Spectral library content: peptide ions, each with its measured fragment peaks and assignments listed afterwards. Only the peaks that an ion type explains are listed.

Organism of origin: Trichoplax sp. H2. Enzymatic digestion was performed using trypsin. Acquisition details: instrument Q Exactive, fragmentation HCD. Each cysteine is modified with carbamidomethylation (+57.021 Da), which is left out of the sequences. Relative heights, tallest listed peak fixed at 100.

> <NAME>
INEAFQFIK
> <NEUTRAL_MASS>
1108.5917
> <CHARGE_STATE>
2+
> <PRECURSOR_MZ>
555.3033
84.045(5) [imm(E-H2O)];
84.081(7) [imm(K-NH3)];
86.097(100) [imm(L/I)];
87.056(5) [imm(N)];
101.071(3) [imm(Q)];
102.055(5) [imm(E)];
120.081(18) [imm(F)];
129.102(9) [y_1-H2O];
130.086(5) [y_1-NH3];
147.113(11) [y_1];
200.139(3) [a_2];
211.108(5) [b_2-NH3];
228.134(9) [b_2];
260.196(3) [y_2];
340.151(3) [b_3-NH3];
357.176(2) [b_3];
407.265(4) [y_3];
423.202(2) [internal-FQF];
535.323(2) [y_4];
682.393(7) [y_5];
753.426(5) [y_6];
996.505(4) [y_8]
//
Certainty: secure, 99%

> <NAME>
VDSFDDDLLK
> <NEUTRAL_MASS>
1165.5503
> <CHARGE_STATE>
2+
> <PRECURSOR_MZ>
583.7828
84.081(26) [imm(K-NH3)];
86.097(100) [imm(L/I)];
88.040(6) [imm(D)];
120.081(36) [imm(F)];
129.102(33) [y_1-H2O];
130.086(10) [y_1-NH3];
147.112(21) [y_1];
187.107(17) [a_2];
215.102(17) [b_2];
260.196(4) [y_2];
718.360(10) [y_6];
952.466(10) [y_8];
1067.482(4) [y_9]
//
Certainty: secure, 99%

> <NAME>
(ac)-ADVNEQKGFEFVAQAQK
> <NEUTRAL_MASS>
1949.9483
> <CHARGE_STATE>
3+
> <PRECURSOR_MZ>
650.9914
101.071(22) [imm(Q)];
102.055(55) [imm(E)];
114.055(15) [b_1];
120.081(100) [imm(F)];
129.102(64) [y_1-H2O];
130.086(20) [y_1-NH3];
147.113(29) [y_1];
229.081(51) [b_2];
258.144(11) [y_2-NH3];
271.140(9) [internal-AQA];
300.155(11) [a_3];
328.151(11) [b_3];
329.145(12) [internal-DVN];
346.209(15) [y_3];
372.151(9) [internal-NEQ];
458.190(10) [internal-DVNE];
474.266(15) [y_4];
545.307(25) [y_5];
644.369(10) [y_6];
791.437(14) [y_7];
812.404(8) [y_14 2+]
//
Certainty: secure, 99%

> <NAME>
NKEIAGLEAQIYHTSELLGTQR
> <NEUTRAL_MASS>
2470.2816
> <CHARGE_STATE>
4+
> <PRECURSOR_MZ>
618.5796
175.118(18) [y_1];
200.102(7) [internal-AQ];
217.080(6) [internal-SE];
226.117(9) [b_2-NH3];
286.154(16) [y_2-NH3];
301.127(12) [internal-YH];
303.175(6) [y_2];
372.188(8) [b_3];
404.224(11) [y_3];
443.231(8) [y_4-H2O];
444.225(3) [y_4-NH3];
461.244(100) [y_4];
485.270(12) [b_4];
556.310(9) [b_5];
562.295(6) [y_10-H2O 2+];
571.296(6) [y_10 2+];
574.330(32) [y_5];
613.328(23) [b_6];
687.405(6) [y_6];
709.371(7) [y_12 2+];
726.412(16) [b_7];
776.397(4) [b_14-NH3 2+];
800.409(4) [y_14-NH3 2+];
808.917(11) [y_14 2+];
809.421(14) [y_14 2+ 13C];
855.450(10) [b_8];
864.433(7) [y_15-H2O 2+];
873.442(8) [y_15 2+];
883.932(8) [b_16-H2O 2+];
884.429(14) [b_16-NH3 2+];
892.946(23) [b_16 2+];
903.489(9) [y_8];
926.497(6) [b_9];
949.980(7) [y_17-NH3 2+];
1004.531(11) [y_9];
1054.546(3) [b_10];
1141.584(7) [y_10];
1304.648(4) [y_11]
//
Certainty: secure, 99%